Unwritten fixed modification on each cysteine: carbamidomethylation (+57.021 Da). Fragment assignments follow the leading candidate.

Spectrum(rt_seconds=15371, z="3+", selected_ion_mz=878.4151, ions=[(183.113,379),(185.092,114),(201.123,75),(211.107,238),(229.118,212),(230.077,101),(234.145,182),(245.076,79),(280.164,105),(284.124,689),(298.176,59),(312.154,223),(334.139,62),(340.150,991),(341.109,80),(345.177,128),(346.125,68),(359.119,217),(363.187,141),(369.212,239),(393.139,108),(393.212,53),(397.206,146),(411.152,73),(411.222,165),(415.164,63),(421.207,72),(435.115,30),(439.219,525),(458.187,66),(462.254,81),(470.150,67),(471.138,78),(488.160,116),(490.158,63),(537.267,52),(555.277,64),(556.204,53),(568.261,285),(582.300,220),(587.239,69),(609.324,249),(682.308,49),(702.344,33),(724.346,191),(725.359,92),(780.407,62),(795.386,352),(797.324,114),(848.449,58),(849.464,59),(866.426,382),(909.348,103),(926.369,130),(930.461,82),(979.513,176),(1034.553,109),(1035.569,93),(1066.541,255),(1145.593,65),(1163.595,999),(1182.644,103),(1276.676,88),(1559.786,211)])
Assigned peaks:
234.145	y2
280.164	int. LPS-H2O
284.124	int. PAD
298.176	int. LPS
334.139	int. ADF
341.109	int. END-H2O
345.177	y3-H2O
359.119	int. END
363.187	y3
369.212	int. PSLA
397.206	int. PADL
415.164	int. MPAD
458.187	int. VEND
462.254	y4
488.160	int. ENDE
490.158	int. NDEM
555.277	int. PSLAAD
582.300	y11++
609.324	y5
682.308	b6-NH3
724.346	y6
780.407	y15++
795.386	y7
797.324	b7-NH3
866.426	y8
926.369	b8-NH3
979.513	y9
1066.541	y10
1145.593	y11-H2O
1163.595	y11
1276.676	y12
1559.786	y15
Putative IDs:
1) (carb)-IAEVENDEMPADLPSLAADFVESK	0.99
Formula: C113H177N27O43S
Monoisotopic mass: 2632.2214 Da
Precursor mass error: +0.8 ppm
From protein: Albumin (ALB, P02768)
Taxon: Homo sapiens
Precursor neutral mass: 2632.223 Da
Residues the ladder does not order: I1-M9, P10-D12, S23-K24

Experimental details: Source organism: Homo sapiens. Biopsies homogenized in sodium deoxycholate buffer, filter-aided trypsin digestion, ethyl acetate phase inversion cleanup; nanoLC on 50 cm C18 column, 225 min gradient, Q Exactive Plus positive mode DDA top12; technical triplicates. Sample conditions: material: colon mucosa biopsy; clinical group: rheumatoid arthritis, gastrointestinal healthy; method: label-free LC-MS/MS, Q Exactive Plus, positive DDA. These are HCD spectra.